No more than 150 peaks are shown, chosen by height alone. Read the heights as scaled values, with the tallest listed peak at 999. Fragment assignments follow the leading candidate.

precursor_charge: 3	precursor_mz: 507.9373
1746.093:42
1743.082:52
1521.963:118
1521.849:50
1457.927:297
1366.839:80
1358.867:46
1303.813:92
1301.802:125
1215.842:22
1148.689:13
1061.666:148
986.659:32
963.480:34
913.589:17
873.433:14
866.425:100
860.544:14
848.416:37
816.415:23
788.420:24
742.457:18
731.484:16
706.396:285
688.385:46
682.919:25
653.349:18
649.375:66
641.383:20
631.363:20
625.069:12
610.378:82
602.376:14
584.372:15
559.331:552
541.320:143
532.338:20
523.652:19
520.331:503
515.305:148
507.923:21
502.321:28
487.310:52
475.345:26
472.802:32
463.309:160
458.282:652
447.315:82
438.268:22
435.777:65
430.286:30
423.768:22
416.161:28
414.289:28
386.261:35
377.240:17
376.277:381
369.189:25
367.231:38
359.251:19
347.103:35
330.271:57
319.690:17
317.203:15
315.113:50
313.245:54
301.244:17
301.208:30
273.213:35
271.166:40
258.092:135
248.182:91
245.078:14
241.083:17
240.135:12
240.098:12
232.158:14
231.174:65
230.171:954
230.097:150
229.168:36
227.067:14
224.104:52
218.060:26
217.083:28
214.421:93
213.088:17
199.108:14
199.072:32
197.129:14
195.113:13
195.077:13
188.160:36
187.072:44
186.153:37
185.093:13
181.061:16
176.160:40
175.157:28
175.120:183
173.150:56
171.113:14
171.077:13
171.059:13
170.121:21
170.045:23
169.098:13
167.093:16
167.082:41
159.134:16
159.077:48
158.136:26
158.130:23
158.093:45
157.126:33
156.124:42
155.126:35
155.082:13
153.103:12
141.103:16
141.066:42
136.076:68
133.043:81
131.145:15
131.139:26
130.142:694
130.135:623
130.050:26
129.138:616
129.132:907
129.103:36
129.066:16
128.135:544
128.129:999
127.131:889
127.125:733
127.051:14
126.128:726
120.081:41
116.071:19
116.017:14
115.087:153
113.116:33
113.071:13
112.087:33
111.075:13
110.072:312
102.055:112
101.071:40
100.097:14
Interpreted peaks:
ion	m/z
imm(E)	102.055
tag reporter	126.128
tag reporter	127.125
tag reporter	127.131
tag reporter	128.129
tag reporter	128.135
tag reporter	129.132
tag reporter	129.138
tag reporter	130.135
tag reporter	130.142
tag reporter	131.139
tag reporter	131.145
imm(C(cam))	133.043
whole tag	230.171
whole tag iso1	231.174
y2++	232.158
b2-H2O++	271.166
int PC(+57.02)G	315.113
b3-H2O++	319.690
int C(+57.02)GE	347.103
y1-NH3	359.251
y1	376.277
int TPC(+57.02)G	416.161
a1	430.286
b1	458.282
y2	463.309
y3-H2O	502.321
y3	520.331
b2-H2O	541.320
b2	559.331
y4-H2O	631.363
y4	649.375
y5-H2O	688.385
y5	706.396
a4	788.420
b4	816.415
y6-H2O	848.416
y6	866.425
b5	873.433
y7	963.480
Putative peptide: (+229.16)-K(+100.02)TPC(+57.02)GEGSK(+229.16)
Posterior probability: 90%
Modifications: a TMT 6/10/11-plex tag on the N-terminus, succinylation on K1, carbamidomethylation on C4 and a TMT 6/10/11-plex tag on K9
Formula: C58[13C]8H110N14[15N]2O22S
Calculated monoisotopic mass: 1520.7910 Da
Precursor error: -0.6 ppm
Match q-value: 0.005
Precursor neutral mass: 1520.790 Da

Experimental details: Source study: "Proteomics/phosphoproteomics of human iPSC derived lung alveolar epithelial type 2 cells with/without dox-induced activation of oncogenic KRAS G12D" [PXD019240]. The sample originates from Homo sapiens. Sample conditions: strain: iPSC line with NKX2-1 GFP and SFTPC tdTomato reporters; material: iPSC-derived alveolar epithelial type 2 cells; genotype: doxycycline-inducible KRAS G12D in AAVS1; extract: whole proteome; tmt mix: doxycycline vs vehicle. Peptides were generated by digestion with trypsin. Data were collected on Q Exactive HF-X. Fragment peaks have been charge-reduced to 1+ wherever their charge could be determined.